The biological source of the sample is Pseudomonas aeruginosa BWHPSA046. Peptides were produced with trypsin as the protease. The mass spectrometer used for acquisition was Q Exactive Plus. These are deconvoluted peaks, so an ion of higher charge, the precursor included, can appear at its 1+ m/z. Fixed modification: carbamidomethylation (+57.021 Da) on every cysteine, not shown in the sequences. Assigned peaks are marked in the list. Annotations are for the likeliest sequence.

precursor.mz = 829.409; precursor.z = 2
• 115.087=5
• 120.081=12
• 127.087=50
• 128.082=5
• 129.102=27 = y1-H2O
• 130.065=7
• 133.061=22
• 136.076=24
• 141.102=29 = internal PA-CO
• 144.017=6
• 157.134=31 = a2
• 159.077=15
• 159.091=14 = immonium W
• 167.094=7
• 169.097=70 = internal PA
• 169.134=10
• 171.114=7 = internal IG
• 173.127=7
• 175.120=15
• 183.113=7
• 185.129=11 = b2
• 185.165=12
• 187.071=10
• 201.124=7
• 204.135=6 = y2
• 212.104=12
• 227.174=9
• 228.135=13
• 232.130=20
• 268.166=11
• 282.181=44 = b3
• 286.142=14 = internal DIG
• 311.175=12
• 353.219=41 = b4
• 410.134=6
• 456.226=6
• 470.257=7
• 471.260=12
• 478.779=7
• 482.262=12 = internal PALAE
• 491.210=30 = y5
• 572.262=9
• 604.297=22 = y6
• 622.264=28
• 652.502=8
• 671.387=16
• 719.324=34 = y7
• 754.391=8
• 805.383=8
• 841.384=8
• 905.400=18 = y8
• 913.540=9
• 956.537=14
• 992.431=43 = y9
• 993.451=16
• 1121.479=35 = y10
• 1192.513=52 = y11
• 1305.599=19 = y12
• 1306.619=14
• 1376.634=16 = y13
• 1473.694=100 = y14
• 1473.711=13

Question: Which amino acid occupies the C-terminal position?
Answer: Lysine, i.e. K.

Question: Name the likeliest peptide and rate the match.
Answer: AIPALAESWDIGDDGK [0.99]

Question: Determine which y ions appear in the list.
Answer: y2, y5, y6, y7, y8, y9, y10, y11, y12, y13 and y14.

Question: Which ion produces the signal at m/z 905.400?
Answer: The ion at m/z 905.400 is y8, corresponding to the last 8 residues (WDIGDDGK), charge 1+.